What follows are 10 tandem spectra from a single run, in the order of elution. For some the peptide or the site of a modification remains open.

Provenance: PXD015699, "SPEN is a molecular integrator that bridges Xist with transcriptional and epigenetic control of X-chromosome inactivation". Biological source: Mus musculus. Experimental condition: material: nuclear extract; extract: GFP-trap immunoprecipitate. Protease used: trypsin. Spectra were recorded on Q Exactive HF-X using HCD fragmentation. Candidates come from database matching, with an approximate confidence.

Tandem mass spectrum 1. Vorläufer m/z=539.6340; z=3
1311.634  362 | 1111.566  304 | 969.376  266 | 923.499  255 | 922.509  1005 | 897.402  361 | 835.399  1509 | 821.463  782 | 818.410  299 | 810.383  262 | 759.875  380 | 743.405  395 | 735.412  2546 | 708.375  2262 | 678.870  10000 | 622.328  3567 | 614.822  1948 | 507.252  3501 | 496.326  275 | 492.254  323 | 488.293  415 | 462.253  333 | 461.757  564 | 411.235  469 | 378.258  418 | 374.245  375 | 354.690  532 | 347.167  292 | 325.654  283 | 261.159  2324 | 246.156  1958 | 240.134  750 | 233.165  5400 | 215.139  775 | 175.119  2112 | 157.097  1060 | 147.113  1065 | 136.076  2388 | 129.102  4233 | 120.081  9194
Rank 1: FLLINRNEENRAK (0.99)
Calculated mass: 1615.8794 Da | Share of listed intensity explained: 60% | Precursor neutral mass: 1615.880 Da
Matched peaks:
- 120.081: imm. F
- 129.102: y1-H2O+
- 147.113: y1+
- 233.165: a2+
- 261.159: b2+
- 374.245: b3+
- 488.293: y4+
- 622.328: b10++
- 678.870: y11++
- 735.412: y12++

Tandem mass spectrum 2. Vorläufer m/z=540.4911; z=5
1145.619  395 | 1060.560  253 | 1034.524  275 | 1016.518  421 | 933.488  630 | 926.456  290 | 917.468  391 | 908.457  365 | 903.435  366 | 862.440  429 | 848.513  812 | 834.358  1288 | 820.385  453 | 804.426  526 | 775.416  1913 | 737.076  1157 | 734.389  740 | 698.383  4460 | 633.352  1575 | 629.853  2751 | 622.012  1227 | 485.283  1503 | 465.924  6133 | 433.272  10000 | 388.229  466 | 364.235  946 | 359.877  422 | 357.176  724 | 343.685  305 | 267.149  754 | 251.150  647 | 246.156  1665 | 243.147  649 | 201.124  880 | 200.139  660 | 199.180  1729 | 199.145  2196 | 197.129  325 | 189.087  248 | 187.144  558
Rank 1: VVLSLQHAPDATSNSTPDPQRVPLR (0.90)
Calculated mass: 2697.4198 Da | Share of listed intensity explained: 36% | Precursor neutral mass: 2697.419 Da
Matched peaks:
- 199.145: b2+
- 359.877: y9+++
- 433.272: y7++
- 633.352: y11++
- 775.416: y14-H2O++
- 804.426: b23+++
- 848.513: b8+
- 908.457: b18-H2O++
- 917.468: b18++
- 1060.560: b10+

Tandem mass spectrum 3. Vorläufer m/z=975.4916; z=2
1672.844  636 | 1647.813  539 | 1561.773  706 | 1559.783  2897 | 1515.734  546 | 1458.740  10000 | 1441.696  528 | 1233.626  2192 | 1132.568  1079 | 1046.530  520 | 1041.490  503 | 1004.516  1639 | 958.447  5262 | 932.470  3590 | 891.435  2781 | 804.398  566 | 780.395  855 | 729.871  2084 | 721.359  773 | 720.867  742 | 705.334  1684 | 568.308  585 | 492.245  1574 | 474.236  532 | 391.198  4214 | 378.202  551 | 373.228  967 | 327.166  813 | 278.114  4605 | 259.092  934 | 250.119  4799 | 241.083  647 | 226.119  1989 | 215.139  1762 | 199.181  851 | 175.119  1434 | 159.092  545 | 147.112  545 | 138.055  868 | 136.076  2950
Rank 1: NYITPQTQISVSNMPTR (0.99)
Calculated mass: 1948.9677 Da | Share of listed intensity explained: 75% | Precursor neutral mass: 1948.969 Da
Matched peaks:
- 136.076: imm. Y
- 175.119: y1+
- 215.139: int(IT)
- 226.119: int(PQ)
- 250.119: a2+
- 278.114: b2+
- 327.166: int(TPQ)
- 378.202: int(YIT)
- 391.198: b3+
- 474.236: b4-H2O+
- 492.245: b4+
- 568.308: int(PQTQI)
- 705.334: y6+
- 720.867: y13-H2O++
- 721.359: y13-NH3++
- 729.871: y13++
- 780.395: y14++
- 804.398: y7+
- 891.435: y8+
- 1004.516: y9+
- 1132.568: y10+
- 1233.626: y11+
- 1441.696: y13-NH3+
- 1458.740: y13+
- 1559.783: y14+

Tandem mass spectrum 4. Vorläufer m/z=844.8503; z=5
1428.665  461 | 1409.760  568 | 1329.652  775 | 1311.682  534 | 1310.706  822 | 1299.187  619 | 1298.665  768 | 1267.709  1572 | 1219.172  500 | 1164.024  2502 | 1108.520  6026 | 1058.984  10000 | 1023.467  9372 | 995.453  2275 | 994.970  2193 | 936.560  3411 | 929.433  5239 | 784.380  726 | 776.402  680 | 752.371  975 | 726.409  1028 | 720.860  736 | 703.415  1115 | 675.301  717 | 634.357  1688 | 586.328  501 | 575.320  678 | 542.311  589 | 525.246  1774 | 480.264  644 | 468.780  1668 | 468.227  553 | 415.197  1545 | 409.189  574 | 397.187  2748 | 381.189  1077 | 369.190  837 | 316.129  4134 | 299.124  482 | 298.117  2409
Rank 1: SVVSHSLTTLGVEVSKPPPQHDKIEASEPSFPLHESILK (0.60)
Precursor neutral mass: 4219.215 Da
Matched peaks:
- 468.780: y8++
- 542.311: y9++
- 634.357: y11++
- 726.409: y6+
- 936.560: y8+
- 1267.709: y11+
- 1298.665: y23++
- 1310.706: b13+
- 1409.760: b14+

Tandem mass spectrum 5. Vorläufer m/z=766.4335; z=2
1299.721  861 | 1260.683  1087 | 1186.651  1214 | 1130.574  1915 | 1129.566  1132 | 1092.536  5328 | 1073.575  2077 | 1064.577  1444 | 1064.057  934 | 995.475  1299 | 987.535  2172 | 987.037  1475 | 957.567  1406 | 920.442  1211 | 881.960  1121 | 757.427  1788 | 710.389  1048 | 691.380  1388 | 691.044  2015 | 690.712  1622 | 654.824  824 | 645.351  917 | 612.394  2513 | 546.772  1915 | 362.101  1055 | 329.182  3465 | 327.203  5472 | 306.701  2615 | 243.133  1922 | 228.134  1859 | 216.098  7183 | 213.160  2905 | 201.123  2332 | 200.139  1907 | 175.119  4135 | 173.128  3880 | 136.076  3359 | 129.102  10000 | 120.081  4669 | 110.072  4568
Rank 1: SQLLSYIDRLAPR (0.90)
Calculated mass: 1530.8518 Da | Share of listed intensity explained: 28% | Precursor neutral mass: 1530.852 Da
Matched peaks:
- 136.076: imm. Y
- 175.119: y1+
- 216.098: b2+
- 329.182: b3+
- 612.394: y5+
- 710.389: y6-NH3+
- 757.427: precursor-H2O++
- 1073.575: y9-NH3+
- 1186.651: y10-NH3+
- 1260.683: b11+

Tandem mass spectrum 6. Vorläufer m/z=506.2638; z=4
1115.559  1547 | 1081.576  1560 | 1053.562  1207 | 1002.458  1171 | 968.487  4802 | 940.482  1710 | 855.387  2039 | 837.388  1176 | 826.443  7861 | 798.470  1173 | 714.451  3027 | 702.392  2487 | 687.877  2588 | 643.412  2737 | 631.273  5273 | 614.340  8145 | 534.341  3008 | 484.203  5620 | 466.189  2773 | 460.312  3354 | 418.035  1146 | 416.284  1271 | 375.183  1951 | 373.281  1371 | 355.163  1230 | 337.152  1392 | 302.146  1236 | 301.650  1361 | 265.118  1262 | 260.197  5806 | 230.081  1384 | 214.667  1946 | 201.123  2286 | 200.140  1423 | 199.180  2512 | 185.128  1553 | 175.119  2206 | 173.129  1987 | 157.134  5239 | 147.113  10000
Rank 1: QDKEFFGLRDYYSLIK (0.90)
Calculated mass: 2021.0258 Da | Share of listed intensity explained: 39% | Precursor neutral mass: 2021.026 Da
Matched peaks:
- 147.113: y1+
- 260.197: y2+
- 355.163: b3-NH3+
- 373.281: y3+
- 460.312: y4+
- 484.203: b4-NH3+
- 614.340: y10++
- 631.273: b5-NH3+
- 687.877: y11++

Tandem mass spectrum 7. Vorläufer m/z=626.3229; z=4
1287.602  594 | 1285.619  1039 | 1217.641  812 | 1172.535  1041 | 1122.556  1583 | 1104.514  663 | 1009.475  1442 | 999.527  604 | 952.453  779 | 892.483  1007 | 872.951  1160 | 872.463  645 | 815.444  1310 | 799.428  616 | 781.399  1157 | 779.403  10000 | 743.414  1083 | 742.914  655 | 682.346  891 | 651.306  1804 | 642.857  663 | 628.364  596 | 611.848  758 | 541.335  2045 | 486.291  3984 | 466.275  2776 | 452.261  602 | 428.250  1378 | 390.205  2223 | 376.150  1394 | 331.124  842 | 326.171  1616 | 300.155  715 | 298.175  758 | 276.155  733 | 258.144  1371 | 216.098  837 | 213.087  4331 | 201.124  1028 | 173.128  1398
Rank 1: LGTDPTHVMGLYPDLLPTDYRK (0.90)
Calculated mass: 2501.2624 Da | Share of listed intensity explained: 43% | Precursor neutral mass: 2501.262 Da
Matched peaks:
- 326.171: int(PDL)
- 376.150: int(YPD)
- 390.205: y6++
- 466.275: y3+
- 682.346: y5+
- 779.403: y6+
- 892.483: y7+
- 952.453: b9+
- 1009.475: b10+
- 1122.556: b11+
- 1217.641: y10+
- 1285.619: b12+
Probable second peptide in the scan: KEGLISQDGSSLEALLRTDPLEK, 4+, precursor 625.59. Ions: b2+ 258.144, y2+ 276.155, b4+ 428.250, y4+ 486.291, b5+ 541.335, b6+ 628.364

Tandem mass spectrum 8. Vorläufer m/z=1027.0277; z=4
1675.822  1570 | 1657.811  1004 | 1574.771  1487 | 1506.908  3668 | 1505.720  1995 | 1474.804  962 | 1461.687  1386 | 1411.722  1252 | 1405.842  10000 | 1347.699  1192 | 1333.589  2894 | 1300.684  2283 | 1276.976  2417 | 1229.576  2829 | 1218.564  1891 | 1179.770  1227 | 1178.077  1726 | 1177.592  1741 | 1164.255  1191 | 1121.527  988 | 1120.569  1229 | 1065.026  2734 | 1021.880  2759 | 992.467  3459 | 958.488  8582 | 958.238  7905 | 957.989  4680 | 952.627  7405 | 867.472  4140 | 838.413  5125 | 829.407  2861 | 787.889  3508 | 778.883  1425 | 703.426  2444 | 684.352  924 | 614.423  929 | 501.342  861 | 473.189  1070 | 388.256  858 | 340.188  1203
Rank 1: YLPELMAEKDSLDPSFTHAMQLLSVEIEKIQKGESK (0.60)
Precursor neutral mass: 4104.082 Da
Matched peaks:
- 957.989: y34++++
- 958.238: y34++++ M+1
- 958.488: y34++++ M+2
- 1276.976: y34+++
- 1300.684: y23++
- 1474.804: y13+
- 1505.720: b13+
Probable second peptide in the scan: DLDELSRYPEDKITPENLPQILLQLK, 3+, precursor 1027.56. Ions: y3+ 388.256, b4+ 473.189, y5+ 614.423, b8+ 992.467, b10+ 1218.564, b11+ 1333.589, y12+ 1405.842, b12+ 1461.687, b13+ 1574.771

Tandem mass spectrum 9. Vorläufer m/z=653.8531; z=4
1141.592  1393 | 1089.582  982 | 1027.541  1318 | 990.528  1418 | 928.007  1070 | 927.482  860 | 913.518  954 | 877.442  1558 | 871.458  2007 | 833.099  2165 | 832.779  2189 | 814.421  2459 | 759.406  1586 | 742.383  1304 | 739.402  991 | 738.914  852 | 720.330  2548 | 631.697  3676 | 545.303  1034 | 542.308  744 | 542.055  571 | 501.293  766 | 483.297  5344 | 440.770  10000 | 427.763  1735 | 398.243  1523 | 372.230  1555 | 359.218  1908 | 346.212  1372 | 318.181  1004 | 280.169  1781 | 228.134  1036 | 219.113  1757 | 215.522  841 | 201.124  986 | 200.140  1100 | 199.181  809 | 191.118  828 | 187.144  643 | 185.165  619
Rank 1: VGYERDFLRYLQSLLAEVERR (0.90)
Calculated mass: 2611.3871 Da | Share of listed intensity explained: 28% | Precursor neutral mass: 2611.383 Da
Matched peaks:
- 280.169: y4++
- 542.308: y4-NH3+
- 631.697: y15+++
- 720.330: b6+
- 738.914: y12++
- 742.383: y6-NH3+
- 759.406: y6+
- 814.421: b13++
- 927.482: b15++
- 1027.541: b17++
- 1141.592: b19++

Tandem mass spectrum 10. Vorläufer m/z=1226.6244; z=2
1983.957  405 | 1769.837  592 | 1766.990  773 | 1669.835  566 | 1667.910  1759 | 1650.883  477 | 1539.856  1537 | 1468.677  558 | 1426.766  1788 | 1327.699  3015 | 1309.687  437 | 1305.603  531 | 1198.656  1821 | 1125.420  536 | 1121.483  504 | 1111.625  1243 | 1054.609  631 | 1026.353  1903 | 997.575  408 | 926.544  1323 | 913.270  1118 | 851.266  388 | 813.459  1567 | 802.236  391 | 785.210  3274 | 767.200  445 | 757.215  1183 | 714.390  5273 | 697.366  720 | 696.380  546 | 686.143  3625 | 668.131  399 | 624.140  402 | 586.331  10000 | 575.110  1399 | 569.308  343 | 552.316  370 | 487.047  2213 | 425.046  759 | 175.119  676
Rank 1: GGLAGLTLTSLYALYNNWEHMK (0.60)
Precursor neutral mass: 2451.234 Da
Matched peaks:
- 552.316: b7-H2O+
- 1121.483: y8+
- 1305.603: y10+
- 1468.677: y11+
- 1769.837: y14+
- 1983.957: y16+